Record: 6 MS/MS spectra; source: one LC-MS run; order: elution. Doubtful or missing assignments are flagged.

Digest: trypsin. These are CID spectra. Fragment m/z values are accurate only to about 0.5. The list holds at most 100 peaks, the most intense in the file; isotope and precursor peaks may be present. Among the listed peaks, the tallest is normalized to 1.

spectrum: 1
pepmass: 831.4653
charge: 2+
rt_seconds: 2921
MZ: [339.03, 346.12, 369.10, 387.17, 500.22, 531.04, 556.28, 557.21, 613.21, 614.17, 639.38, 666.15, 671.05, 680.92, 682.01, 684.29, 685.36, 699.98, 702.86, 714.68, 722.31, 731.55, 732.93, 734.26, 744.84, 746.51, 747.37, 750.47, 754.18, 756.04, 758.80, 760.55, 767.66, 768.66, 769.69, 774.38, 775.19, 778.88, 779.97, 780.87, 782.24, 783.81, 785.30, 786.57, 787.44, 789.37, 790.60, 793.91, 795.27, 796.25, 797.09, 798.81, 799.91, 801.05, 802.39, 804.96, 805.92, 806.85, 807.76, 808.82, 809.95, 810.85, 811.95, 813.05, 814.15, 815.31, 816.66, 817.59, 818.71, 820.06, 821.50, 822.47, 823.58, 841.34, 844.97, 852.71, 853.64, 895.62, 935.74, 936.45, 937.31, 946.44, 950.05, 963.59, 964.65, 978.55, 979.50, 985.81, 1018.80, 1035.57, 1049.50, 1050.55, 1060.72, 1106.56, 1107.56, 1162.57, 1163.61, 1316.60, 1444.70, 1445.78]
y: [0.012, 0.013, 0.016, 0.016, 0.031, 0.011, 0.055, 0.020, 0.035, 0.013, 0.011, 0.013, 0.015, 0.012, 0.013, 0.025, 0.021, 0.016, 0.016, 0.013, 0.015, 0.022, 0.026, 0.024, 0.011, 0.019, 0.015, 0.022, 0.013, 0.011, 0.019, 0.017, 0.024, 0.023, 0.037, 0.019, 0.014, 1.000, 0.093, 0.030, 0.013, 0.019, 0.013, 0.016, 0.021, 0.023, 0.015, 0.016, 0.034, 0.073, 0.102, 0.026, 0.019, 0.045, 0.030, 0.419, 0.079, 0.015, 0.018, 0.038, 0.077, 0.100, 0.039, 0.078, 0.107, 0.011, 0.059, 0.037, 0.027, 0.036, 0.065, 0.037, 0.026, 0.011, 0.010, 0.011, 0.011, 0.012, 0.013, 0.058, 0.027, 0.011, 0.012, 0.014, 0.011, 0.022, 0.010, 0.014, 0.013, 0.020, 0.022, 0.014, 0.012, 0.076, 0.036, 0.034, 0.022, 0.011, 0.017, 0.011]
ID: [Carbamidomethyl]-ISEILLDHGAPIQAK [35%]
Precursor neutral mass: 1660.916 Da
Peak annotations:
b10	1106.56
y8	821.50
y9	936.45
y5	556.28
b10 isotope	1107.56
b5	613.21
y11	1162.57
b4	500.22
y9 isotope	937.31
y7	684.29
y10	1049.50
y11 isotope	1163.61
b8	978.55
b9	1035.57
y5 isotope	557.21
y10 isotope	1050.55
b5 isotope	614.17
b8 isotope	979.50

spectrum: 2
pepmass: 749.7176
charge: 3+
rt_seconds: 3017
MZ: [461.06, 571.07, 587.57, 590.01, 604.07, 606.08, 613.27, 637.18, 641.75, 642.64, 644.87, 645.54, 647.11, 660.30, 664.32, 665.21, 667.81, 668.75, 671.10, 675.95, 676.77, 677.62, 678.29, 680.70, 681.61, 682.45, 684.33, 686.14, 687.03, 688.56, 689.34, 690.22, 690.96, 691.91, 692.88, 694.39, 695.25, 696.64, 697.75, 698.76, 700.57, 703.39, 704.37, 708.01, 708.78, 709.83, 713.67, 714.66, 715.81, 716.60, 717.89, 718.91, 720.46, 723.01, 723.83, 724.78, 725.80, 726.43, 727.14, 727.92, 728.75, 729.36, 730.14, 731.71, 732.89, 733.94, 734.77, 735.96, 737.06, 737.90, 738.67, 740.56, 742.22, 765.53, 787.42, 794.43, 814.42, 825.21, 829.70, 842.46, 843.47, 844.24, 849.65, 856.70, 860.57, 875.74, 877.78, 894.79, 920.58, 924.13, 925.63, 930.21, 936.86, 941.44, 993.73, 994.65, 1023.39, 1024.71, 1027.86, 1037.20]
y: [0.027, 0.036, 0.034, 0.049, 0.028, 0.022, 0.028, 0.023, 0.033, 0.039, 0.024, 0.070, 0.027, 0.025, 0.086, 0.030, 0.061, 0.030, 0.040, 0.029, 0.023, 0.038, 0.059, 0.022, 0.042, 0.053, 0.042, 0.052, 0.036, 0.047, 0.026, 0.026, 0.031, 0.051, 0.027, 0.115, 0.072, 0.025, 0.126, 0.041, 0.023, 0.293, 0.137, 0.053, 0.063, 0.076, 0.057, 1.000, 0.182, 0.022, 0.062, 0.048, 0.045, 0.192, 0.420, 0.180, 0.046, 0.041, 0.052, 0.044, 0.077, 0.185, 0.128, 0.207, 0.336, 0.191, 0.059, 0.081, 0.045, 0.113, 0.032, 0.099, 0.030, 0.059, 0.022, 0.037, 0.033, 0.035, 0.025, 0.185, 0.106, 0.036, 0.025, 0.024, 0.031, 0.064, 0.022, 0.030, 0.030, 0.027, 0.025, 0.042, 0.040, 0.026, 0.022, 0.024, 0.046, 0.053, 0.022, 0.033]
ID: [Carbamidomethyl]-RLLSDSLPPSTGTFQEAQSR [55%]
Precursor neutral mass: 2246.131 Da
Peak annotations:
y13^2+	703.39
b6	729.36
b7	842.46
y13-18^2+	694.39
b7 isotope	843.47

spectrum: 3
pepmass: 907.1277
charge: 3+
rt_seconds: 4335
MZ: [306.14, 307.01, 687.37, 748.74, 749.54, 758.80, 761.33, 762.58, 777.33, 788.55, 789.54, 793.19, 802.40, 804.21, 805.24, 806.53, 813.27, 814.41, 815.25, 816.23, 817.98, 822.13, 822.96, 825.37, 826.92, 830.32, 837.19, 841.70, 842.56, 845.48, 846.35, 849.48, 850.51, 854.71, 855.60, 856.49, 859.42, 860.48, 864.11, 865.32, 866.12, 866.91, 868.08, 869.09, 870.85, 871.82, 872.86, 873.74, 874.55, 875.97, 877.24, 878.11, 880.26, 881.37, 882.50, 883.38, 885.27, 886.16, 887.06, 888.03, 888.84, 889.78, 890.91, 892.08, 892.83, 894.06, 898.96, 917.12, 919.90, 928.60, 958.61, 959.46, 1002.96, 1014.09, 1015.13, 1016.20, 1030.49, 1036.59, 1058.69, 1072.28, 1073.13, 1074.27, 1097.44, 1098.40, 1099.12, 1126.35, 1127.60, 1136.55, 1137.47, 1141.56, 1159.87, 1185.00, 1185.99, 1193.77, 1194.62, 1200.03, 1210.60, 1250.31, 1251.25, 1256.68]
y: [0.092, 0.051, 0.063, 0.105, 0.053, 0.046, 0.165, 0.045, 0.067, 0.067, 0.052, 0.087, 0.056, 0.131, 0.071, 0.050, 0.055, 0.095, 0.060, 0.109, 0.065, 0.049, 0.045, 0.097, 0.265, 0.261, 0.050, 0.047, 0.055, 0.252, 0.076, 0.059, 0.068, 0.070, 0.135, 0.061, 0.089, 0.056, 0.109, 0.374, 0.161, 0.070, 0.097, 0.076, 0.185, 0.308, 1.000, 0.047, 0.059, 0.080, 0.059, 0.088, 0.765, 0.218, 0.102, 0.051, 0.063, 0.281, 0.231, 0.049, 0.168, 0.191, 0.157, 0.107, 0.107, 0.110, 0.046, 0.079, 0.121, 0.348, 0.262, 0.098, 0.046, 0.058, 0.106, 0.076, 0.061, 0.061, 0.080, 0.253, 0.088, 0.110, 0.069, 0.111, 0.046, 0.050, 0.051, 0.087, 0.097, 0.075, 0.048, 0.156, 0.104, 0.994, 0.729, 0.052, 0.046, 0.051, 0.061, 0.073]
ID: [Carbamidomethyl]-YINENLIINTDELGRDC[Carbamidomethyl]LINAAK [75%]
Precursor neutral mass: 2718.361 Da
Peak annotations:
y21^2+	1193.77
y17^2+	958.61
b14^2+	830.32
y19^2+	1072.28
y15^2+	845.48
b6	804.21
y18^2+	1015.13
a2	306.14
y20^2+	1136.55
b13-18^2+	793.19
b6 isotope	805.24
y14^2+	788.55
b8	1030.49
y22^2+	1250.31

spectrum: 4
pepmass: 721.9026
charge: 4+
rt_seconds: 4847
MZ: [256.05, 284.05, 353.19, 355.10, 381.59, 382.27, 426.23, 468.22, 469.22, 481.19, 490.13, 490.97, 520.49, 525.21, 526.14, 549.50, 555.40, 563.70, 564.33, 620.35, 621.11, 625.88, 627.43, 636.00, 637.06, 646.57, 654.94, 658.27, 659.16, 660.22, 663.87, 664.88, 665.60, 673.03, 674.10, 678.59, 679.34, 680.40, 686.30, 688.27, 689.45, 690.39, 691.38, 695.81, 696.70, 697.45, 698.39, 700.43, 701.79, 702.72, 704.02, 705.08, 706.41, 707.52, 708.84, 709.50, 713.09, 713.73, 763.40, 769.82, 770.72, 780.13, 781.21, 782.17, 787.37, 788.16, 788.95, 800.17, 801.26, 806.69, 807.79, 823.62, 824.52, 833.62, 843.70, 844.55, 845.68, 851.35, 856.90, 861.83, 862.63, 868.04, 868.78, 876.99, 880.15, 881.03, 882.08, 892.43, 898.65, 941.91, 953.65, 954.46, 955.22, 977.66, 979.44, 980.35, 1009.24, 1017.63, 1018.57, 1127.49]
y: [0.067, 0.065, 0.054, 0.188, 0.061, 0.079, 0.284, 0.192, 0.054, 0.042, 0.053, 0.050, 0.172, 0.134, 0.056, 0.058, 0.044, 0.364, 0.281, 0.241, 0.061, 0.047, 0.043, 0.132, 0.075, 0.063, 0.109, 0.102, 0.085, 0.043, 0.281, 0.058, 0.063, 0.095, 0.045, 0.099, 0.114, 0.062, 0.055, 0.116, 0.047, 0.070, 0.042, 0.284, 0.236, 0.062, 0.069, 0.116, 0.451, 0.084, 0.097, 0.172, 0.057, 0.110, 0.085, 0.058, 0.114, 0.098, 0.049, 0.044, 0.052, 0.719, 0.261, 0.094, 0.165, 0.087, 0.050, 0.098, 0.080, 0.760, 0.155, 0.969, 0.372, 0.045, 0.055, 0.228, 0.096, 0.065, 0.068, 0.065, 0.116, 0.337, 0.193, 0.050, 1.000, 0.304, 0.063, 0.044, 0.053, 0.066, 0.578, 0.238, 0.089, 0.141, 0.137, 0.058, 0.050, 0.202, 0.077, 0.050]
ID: [Carbamidomethyl]-IIALGPTGAQFLSPVIVEIPHFASHGR [35%]
Precursor neutral mass: 2883.581 Da
Peak annotations:
y16^2+	880.15
y15^2+	823.62
y23^3+	806.69
y14^2+	780.13
y17^2+	953.65
b11^2+	563.70
b17^2+ or y25^3+	868.04
b13^2+	663.87
y18^2+	1017.63
b4	468.22
b3	355.10
y14^3+	520.49
b10	979.44
b5	525.21
b13-18^2+	654.94
a2	256.05
b9	851.35
b2	284.05
b10 isotope	980.35
b5 isotope	526.14
b4 isotope	469.22

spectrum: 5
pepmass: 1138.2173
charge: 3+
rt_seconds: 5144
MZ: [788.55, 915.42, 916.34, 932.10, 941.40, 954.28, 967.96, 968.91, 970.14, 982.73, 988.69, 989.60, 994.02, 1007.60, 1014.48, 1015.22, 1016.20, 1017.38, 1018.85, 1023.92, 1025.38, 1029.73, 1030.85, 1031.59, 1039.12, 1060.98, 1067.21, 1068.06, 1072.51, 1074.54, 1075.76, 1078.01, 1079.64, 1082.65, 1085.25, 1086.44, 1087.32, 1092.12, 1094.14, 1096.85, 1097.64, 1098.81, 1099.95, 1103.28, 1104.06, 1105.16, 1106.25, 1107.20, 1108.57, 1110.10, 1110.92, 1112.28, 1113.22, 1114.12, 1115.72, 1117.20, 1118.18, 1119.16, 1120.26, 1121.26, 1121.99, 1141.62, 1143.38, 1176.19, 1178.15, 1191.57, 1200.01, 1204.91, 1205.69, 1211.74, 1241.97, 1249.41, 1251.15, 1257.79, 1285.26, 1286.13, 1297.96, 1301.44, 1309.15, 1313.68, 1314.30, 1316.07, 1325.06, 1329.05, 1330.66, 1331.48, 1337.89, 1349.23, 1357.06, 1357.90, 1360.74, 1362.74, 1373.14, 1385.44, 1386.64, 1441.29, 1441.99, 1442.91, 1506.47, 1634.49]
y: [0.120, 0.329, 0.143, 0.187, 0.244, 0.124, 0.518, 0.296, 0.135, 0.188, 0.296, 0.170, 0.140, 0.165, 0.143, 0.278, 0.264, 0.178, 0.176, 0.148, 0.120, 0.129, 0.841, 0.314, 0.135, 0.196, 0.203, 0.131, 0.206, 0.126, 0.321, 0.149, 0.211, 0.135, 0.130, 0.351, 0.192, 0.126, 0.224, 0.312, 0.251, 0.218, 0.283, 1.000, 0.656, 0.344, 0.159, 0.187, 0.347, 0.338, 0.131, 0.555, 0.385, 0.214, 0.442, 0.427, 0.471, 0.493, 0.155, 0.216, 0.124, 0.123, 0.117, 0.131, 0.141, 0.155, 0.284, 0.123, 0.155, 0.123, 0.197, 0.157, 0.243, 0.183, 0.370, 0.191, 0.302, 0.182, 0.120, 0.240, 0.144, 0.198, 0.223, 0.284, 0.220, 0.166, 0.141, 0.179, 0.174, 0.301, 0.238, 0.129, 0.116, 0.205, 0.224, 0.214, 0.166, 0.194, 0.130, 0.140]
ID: RC[Carbamidomethyl]PSGPGTFTFQTSQGNDIFQAVEAAIQQQK with an M+1 precursor [35%]
Precursor neutral mass: 3411.630 Da (M+1 peak)
Peak annotations:
y8	915.42
b20^2+	1099.95
b24^2+	1313.68
y12	1360.74
b27^2+	1441.29
b25^2+	1349.23
b23^2+	1249.41
y8 isotope	916.34
y9	1014.48
y21^2+	1176.19

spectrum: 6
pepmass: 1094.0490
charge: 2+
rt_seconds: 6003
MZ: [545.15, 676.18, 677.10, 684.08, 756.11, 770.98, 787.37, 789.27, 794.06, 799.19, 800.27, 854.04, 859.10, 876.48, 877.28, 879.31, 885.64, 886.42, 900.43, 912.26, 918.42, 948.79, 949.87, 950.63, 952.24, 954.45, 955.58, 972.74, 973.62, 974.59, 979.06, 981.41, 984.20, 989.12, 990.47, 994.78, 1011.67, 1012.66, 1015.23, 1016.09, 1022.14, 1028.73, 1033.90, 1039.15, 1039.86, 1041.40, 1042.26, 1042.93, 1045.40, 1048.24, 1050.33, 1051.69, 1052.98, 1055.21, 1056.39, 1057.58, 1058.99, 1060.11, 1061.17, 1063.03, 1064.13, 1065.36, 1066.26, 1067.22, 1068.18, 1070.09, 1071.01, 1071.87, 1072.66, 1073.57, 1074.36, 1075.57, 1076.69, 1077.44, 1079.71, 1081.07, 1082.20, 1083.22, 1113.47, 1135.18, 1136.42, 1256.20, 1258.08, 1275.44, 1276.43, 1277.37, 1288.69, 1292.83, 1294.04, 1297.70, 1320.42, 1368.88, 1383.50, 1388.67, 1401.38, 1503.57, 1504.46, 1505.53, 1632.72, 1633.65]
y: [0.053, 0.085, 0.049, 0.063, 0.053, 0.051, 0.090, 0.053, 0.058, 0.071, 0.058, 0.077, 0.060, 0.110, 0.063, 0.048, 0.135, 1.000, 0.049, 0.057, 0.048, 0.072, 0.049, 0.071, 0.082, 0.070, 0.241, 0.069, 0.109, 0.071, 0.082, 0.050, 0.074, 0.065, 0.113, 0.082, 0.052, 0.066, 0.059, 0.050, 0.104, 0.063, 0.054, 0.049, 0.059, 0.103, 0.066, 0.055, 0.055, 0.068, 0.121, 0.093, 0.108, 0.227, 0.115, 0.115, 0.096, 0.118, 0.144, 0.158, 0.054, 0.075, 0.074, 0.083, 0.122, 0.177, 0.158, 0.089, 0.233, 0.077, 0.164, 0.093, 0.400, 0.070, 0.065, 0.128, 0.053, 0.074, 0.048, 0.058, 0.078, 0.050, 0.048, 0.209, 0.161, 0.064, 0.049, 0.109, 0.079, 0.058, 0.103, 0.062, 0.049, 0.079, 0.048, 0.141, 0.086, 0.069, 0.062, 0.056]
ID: IEAELQDIC[Carbamidomethyl]NDVLELLD[Carbamidomethyl]K [25%]; else IEAELQDIC[Carbamidomethyl]NDVLE[Carbamidomethyl]LLDK [10%]
Same sequence; the site is what is uncertain.
Precursor neutral mass: 2186.083 Da
Peak annotations (first sequence):
y7	886.42
y10	1275.44
y10 isotope	1276.43
y12	1503.57
y6	787.37
y12 isotope	1504.46
y11	1388.67
b7	799.19
b8	912.26
y4	545.15
b12-17	1383.50